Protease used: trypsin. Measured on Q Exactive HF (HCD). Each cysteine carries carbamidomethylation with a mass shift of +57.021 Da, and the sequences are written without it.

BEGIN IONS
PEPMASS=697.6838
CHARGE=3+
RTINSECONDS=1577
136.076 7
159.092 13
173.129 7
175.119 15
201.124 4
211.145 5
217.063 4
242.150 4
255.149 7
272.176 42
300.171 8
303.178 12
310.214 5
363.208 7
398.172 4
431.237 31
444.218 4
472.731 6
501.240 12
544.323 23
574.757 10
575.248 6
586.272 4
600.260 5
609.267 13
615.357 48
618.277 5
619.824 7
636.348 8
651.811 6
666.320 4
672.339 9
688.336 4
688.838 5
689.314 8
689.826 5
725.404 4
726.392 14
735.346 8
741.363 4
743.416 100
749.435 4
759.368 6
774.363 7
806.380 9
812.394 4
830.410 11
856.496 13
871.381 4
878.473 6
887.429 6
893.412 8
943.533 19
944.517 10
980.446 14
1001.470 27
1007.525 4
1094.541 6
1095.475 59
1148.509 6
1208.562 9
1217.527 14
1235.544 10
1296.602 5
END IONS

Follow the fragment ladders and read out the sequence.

Precursor neutral mass is 2090.030 Da (m/z 697.6838, charge state 3+).

Start at 19.018 (water plus a proton) and follow the y series from the C-terminus:
y1 175.119: +156.101 = R
y2 303.178: +128.059 = Q
y3 431.237: +128.059 = Q
y4 544.323: +113.086 = L/I
y5 615.357: +71.034 = A
y6 743.416: +128.059 = Q
y7 856.496: +113.080 = L/I
y8 943.533: +87.037 = S
Last y ion to whole peptide (MH+): 1147.50 = a gap, not read here

From a start of one proton (1.007), the b ions read from the N-terminal end:
b2 211.145: +210.138 = a gap consistent with L/I + P
b3 310.214: +99.069 = V
b 672.339: +362.125 = a gap, not read here
b 759.368: +87.029 = S
b 830.410: +71.042 = A
b 887.429: +57.019 = G
b 1001.470: +114.041 = possibly N, or G + G
b 1148.509: +147.039 = M(+15.99)
b 1235.544: +87.035 = S

Together the steps give (210.138 Da)V(362.125 Da)SAG(114.041 Da)M(+15.99)SLQALQQR, with each open stretch written as its mass. Mass does not tell L from I, so L stands for either.

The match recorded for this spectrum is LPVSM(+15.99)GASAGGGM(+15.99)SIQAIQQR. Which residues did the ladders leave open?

210.138 = LP (calculated 210.137)
362.125 = SM(+15.99)GA (calculated 362.126)
114.041 = GG (calculated 114.043)
Total: 2090.025 Da calculated, 2090.030 Da from the precursor.

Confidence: good
Not ruled out: PLVSM(+15.99)GASAGGGM(+15.99)SIQAIQQR, speculative
Ion assignments, taking the likeliest candidate: {"y1": 175.119, "y2": 303.178, "y3": 431.237, "y4": 544.323, "y5": 615.357, "y6": 743.416, "y7": 856.496, "y8": 943.533, "b2": 211.145, "b3": 310.214, "b7": 672.339, "b8": 759.368, "b9": 830.410, "b10": 887.429, "b12": 1001.470, "b13": 1148.509, "b14": 1235.544, "y6-NH3": 726.392, "b8-H2O": 741.363, "b9-H2O": 812.394, "b14-H2O": 1217.527, "SI-CO internal": 173.129, "SI internal": 201.124, "IQ internal": 242.150}